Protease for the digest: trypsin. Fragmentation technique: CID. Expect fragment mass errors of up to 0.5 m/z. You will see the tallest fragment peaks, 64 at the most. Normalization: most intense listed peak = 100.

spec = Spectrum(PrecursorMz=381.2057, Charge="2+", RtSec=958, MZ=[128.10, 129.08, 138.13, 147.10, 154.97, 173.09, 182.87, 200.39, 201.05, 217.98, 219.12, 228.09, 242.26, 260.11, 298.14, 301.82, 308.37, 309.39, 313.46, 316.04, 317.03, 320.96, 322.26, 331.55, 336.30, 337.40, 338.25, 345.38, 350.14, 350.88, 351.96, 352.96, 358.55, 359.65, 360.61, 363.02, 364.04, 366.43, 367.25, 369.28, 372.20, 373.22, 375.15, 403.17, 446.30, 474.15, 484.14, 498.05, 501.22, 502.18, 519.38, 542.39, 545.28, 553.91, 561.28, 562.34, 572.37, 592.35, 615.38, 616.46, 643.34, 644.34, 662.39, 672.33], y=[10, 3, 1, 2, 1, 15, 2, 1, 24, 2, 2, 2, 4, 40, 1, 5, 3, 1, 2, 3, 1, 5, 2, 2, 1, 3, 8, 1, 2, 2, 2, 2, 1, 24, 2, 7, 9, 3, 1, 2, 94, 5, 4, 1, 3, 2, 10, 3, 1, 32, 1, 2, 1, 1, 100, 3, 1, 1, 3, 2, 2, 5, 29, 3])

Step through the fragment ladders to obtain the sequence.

From precursor m/z 381.2057 and charge 2+, the neutral mass comes to 760.397 Da.

Reading the y ions from the C-terminus, with water plus a proton (19.018) as the start:
y1 147.10: +128.08 = K/Q
y2 260.11: +113.01 = L/I
y3 375.15: +115.04 = D
y4 446.30: +71.15 = A
y5 561.28: +114.98 = D
y6 662.39: +101.11 = T
Whole peptide (MH+) minus the last y ion: 99.01 = V

b ladder, starting at 1.007 for a proton, read from the N-terminus:
b2 201.05: +200.04 = maybe A + E, or L/I + S, or T + V; order not shown
b3 316.04: +114.99 = D
b 502.18: +186.14 = maybe W, or A + D, or E + G, or S + V; order not shown
b 615.38: +113.20 = L/I
From the last b ion up to MH+ less water: 128.01 = K/Q

The peptide matched here is VTDADIK; its mass is calculated as 760.397 Da. The ladders do not distinguish L from I or K from Q.

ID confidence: 0.99
Matched peaks: y1 = 147.10, a2 = 173.09, b2 = 201.05, y2 = 260.11, b3 = 316.04, precursor-H2O++ = 372.20, y3 = 375.15, y4 = 446.30, b5-H2O = 484.14, b5 = 502.18, y5 = 561.28, y5 isotope = 562.34, b6 = 615.38, y6-H2O = 644.34, y6 = 662.39